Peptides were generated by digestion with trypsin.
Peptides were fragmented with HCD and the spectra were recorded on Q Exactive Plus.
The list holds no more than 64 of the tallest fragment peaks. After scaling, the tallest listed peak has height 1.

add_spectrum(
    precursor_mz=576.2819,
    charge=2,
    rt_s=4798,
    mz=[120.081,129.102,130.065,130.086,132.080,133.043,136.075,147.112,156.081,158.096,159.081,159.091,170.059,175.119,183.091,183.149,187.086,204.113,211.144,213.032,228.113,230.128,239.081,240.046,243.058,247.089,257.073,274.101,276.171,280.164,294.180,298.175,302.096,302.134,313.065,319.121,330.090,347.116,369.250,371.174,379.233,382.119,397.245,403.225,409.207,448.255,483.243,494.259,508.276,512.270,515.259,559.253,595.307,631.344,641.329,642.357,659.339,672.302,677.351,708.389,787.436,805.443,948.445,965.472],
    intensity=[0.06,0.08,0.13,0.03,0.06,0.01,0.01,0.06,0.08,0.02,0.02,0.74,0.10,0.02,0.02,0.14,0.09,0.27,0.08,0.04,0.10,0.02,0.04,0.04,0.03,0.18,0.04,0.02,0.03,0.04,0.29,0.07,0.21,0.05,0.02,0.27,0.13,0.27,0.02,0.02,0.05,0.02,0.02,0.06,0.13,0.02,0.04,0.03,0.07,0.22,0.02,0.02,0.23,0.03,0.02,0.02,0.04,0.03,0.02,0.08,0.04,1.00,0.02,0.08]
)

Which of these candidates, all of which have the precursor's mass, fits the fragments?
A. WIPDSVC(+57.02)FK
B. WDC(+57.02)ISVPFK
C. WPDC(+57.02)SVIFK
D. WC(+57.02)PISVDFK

WC(+57.02)PISVDFK, listed as D. How many b and y ions does each candidate match? 4 for A, 4 for B, 4 for C and 11 for D.

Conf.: 99%
Fragment assignments:
805.443,y7
159.091,imm. W
294.180,y2
319.121,a2
347.116,b2
595.307,y5
512.270,int(PISVD)
183.149,int(PI-28)
409.207,y3
965.472,y8
129.102,y1-18
708.389,y6
211.144,int(PI)
508.276,y4
298.175,int(PIS)
403.225,y7^2+
120.081,imm. F
147.112,y1
302.134,int(SVD)
659.339,int(PISVDF)
280.164,int(PIS-18)
787.436,y7-18
483.243,y8^2+
130.086,y1-17
276.171,y2-18
371.174,int(C(+57.02)PI)
948.445,y8-17
397.245,int(PISV)
133.043,imm. C(cam)